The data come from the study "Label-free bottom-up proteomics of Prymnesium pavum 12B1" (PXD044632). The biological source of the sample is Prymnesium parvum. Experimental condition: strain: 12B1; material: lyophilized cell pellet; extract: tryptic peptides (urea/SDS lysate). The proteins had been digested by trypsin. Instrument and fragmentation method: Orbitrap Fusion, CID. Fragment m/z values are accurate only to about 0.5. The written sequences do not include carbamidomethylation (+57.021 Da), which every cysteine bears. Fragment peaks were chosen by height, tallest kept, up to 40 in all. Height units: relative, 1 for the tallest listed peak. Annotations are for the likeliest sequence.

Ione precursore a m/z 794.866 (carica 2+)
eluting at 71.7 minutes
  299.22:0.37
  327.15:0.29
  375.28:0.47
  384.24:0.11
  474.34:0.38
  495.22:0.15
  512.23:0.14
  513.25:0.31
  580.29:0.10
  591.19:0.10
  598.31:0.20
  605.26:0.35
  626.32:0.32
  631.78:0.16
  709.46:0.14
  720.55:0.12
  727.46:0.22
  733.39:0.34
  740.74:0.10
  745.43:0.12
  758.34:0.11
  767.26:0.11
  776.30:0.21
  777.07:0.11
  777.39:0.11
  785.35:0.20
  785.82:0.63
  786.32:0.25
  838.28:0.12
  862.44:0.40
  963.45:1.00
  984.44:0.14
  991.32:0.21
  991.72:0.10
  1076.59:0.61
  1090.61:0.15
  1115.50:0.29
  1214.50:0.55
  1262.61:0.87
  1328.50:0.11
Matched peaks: 375.28 (y3); 474.34 (y4); 605.26 (y5); 733.39 (y6); 862.44 (y7); 963.45 (y8); 1076.59 (y9); 1262.61 (y11); 631.78 (y11++); 327.15 (b2); 384.24 (b3); 513.25 (b4); 626.32 (b5); 727.46 (b6); 984.44 (b8); 1115.50 (b9); 1214.50 (b10); 1328.50 (b11); 495.22 (b4-H2O); 299.22 (a2); 598.31 (a5); 785.82 (precursor-H2O++)
Proposed peptide: YYGELTEQMVNNK
Posterior probability: 99%
Mods: none; Formula: C69H105N17O24S; Matched intensity: 77%; Measured neutral mass: 1587.717 Da; Residues the ladder does not order: N12-K13